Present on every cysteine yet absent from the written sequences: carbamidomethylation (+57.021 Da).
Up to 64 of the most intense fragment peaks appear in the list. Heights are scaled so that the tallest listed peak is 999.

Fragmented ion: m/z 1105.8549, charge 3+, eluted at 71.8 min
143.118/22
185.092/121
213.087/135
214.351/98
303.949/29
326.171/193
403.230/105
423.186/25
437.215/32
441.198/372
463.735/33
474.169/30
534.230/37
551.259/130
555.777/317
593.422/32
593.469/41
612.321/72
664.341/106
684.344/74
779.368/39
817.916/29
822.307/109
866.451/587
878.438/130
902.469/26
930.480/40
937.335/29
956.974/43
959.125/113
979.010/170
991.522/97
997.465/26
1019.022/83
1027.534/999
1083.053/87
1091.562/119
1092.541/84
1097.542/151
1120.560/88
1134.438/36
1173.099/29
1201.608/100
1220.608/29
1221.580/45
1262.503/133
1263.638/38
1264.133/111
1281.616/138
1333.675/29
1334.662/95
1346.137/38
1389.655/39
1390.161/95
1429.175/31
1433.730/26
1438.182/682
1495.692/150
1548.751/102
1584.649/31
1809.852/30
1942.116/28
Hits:
#1 DPLDPSECGYQPPGAPPGLGSIPSPSCGPRPR, probability 0.99
Calculated mass: 3314.5448 Da
Bonds covered: 18 of 31
From protein: Ribonuclease P protein subunit p25-like protein (Rpp25l, Q99JH1)
Taxon: Mus musculus
Order not shown by the fragments: D1-P2, G14-A15, P17-L19, G20-S21, P23-S24, P25-R32
What each peak is: a2 = 185.09 | b2 = 213.09 | b3 = 326.17 | b4-H2O = 423.19 | b4 = 441.20 | y8++ = 463.74 | y10++ = 555.78 | y11++ = 612.32 | y13++ = 684.34 | y16++ = 817.92 | y17++ = 866.45 | y19++ = 930.48 | y20++ = 979.01 | y29+++ = 997.47 | y21-NH3++ = 1019.02 | y21++ = 1027.53 | y22-NH3++ = 1083.05 | y22++ = 1091.56 | y10-H2O = 1092.54 | b10 = 1134.44 | y23++ = 1173.10 | y24++ = 1201.61 | b11 = 1262.50 | y25++ = 1281.62 | y26++ = 1346.14 | y27++ = 1389.66 | y27++ isotope = 1390.16 | y28-H2O++ = 1429.18 | y28++ = 1438.18 | y29++ = 1495.69 | b15 = 1584.65

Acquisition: The specimen is from Mus musculus. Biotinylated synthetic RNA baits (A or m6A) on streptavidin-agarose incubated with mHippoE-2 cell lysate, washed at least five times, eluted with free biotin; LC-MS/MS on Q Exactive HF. Protease: trypsin. Instrument used: Q Exactive HF.